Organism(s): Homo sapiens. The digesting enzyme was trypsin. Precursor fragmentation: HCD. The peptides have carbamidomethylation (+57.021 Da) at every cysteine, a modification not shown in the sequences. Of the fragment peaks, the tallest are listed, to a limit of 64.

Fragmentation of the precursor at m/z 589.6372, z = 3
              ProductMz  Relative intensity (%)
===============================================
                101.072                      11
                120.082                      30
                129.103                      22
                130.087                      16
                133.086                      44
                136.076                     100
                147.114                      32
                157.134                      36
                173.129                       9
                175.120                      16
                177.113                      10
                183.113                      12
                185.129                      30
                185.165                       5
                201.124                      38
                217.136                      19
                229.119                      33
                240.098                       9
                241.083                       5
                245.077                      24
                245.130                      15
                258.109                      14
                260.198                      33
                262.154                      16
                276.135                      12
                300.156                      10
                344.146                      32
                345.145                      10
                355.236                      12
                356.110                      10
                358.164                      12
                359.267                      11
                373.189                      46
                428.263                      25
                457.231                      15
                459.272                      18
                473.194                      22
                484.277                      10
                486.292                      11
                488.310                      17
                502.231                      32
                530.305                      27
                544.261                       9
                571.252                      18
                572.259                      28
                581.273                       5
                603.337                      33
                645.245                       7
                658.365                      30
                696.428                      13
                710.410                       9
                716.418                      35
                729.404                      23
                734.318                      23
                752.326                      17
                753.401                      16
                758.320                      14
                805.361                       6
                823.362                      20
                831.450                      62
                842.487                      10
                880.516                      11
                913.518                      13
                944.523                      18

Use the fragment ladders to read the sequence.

Since the precursor at m/z 589.6372 has charge 3+, its neutral mass is 1765.890 Da.

y series, read from the C-terminus, beginning at water plus a proton (19.018):
y1 147.114: +128.096 = K
y2 260.198: +113.084 = L/I
y3 359.267: +99.069 = V
y4 488.310: +129.043 = E
y5 603.337: +115.027 = D
y6 716.418: +113.081 = L/I
y7 831.450: +115.032 = D
Taking the last y ion from MH+ leaves 935.45 = an unread stretch

b-ion series, N-terminus onward, starting at 1.007 (a proton):
b2 245.130: +244.123 = maybe F + P, or L/I + M; order not shown
b3 373.189: +128.059 = Q
b4 502.231: +129.042 = E
b6 752.326: +250.095 = maybe S + Y; order not shown
b7 823.362: +71.036 = A

Joining the ladders at b 823.362 and y 831.450: 113.09 = L/I

So far the sequence reads (244.123 Da)QE(250.095 Da)ALDLDEVLK, with masses in place of the unread parts. Read L as L or I.

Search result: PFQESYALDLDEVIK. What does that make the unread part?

PF weighs 244.121, for the gap of 244.123.
SY weighs 250.095, for the gap of 250.095.
Total: 1765.877 Da calculated, 1765.890 Da from the precursor.

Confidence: almost certain, 99%
Ions assigned: 136.076 (imm(Y)), 831.450 (y7), 373.189 (b3), 201.124 (int. LD-CO), 157.134 (int. AL-CO), 716.418 (y6), 260.198 (y2), 603.337 (y5), 229.119 (int. LD), 147.114 (y1), 344.146 (int. DLD), 502.231 (b4), 185.129 (int. AL), 120.082 (imm(F)), 245.077 (int. DE), 734.318 (b6-H2O), 129.103 (y1-H2O), 823.362 (b7), 217.136 (a2), 571.252 (b5-H2O), 488.310 (y4), 752.326 (b6), 130.087 (y1-NH3), 245.130 (b2), 457.231 (int. LDLD), 258.109 (int. QE), 276.135 (int. FQ), 358.164 (int. LDE), 359.267 (y3), 101.072 (imm(Q)), 300.156 (int. ALD), 240.098 (int. QE-H2O), 805.361 (b7-H2O)